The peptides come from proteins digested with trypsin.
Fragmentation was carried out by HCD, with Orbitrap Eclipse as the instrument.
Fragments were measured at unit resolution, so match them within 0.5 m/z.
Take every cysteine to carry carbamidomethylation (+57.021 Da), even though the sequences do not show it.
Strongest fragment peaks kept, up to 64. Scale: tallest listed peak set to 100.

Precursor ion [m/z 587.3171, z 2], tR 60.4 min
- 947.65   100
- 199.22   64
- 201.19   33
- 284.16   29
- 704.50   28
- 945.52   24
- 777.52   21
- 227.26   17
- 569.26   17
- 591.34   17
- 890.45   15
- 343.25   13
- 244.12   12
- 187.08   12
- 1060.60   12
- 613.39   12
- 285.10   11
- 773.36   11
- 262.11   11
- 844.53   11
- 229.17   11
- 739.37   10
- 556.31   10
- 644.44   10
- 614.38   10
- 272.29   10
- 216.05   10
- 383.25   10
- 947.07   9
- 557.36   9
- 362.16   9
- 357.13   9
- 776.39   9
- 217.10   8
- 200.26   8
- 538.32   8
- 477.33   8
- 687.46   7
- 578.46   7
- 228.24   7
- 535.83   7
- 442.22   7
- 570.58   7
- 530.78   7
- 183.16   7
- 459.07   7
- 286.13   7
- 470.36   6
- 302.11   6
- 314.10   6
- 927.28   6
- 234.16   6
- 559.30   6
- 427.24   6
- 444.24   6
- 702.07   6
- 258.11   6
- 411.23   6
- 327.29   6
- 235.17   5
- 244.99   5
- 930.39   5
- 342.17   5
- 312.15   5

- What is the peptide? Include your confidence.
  {"LIGWLNDSQK": 0.99}

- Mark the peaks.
  a2 at 199.22, b2 at 227.26, y2-17 at 258.11, b3 at 284.16, y3 at 362.16, b4 at 470.36, y4 at 477.33, y9^2 at 530.78, parent-18^2 at 578.46, y5 at 591.34, y6-17 at 687.46, y6 at 704.50, y7 at 890.45, y8-17 at 930.39, y8 at 947.65, y9 at 1060.60

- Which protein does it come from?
  E3 ubiquitin-protein ligase listerin (Ltn1, Q6A009), residues 666 to 675.

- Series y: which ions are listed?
  y3, y4, y5, y6, y7, y8 and y9.

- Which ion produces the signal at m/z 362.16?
  That's y3 at m/z 362.16, in other words the last 3 residues (SQK), charge 1+.

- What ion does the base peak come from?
  The ion y8 gives the peak at m/z 947.65; it corresponds to the last 8 residues (GWLNDSQK), charge 1+.